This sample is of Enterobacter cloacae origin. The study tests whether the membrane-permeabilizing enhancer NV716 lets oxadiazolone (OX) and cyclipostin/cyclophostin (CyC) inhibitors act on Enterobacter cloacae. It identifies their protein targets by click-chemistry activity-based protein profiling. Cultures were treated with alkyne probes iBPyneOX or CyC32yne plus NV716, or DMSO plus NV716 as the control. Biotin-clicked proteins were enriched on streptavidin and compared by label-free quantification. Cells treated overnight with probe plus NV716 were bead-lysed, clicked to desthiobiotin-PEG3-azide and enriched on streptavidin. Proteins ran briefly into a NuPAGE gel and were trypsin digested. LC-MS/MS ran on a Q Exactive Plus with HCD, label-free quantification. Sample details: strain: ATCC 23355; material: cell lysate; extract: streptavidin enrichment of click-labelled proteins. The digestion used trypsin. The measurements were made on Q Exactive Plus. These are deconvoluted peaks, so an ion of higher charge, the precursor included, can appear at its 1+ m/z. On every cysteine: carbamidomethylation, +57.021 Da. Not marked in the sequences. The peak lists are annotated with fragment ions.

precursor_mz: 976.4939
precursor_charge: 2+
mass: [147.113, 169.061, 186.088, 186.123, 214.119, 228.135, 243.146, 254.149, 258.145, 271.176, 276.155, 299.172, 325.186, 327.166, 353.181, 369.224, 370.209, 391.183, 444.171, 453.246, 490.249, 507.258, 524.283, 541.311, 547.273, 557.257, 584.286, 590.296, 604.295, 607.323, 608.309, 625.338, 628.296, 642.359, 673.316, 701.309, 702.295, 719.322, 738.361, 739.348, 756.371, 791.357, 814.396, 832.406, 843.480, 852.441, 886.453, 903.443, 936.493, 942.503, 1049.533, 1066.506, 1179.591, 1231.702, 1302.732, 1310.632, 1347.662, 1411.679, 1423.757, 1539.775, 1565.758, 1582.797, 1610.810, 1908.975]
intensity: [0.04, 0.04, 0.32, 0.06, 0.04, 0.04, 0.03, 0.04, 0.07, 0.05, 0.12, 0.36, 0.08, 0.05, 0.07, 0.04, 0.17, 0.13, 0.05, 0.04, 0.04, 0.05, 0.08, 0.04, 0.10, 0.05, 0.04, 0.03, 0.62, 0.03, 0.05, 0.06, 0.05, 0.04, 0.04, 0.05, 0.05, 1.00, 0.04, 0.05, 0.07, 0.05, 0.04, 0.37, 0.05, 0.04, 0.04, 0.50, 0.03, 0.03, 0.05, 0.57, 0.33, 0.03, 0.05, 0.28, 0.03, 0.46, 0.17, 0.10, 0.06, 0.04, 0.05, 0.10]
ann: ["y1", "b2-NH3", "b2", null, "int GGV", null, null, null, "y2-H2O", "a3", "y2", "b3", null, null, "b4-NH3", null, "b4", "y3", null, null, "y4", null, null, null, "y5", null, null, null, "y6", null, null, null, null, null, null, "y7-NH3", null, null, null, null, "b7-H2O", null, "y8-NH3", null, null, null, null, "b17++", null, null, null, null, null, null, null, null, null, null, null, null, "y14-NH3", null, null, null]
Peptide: ANLAK[Formyl]TM[Oxidation]LYAINGGVDEK, 90%
Calculated mass: 1950.9721 Da; Cleavages seen: 9 of 17; Precursor neutral mass: 1950.973 Da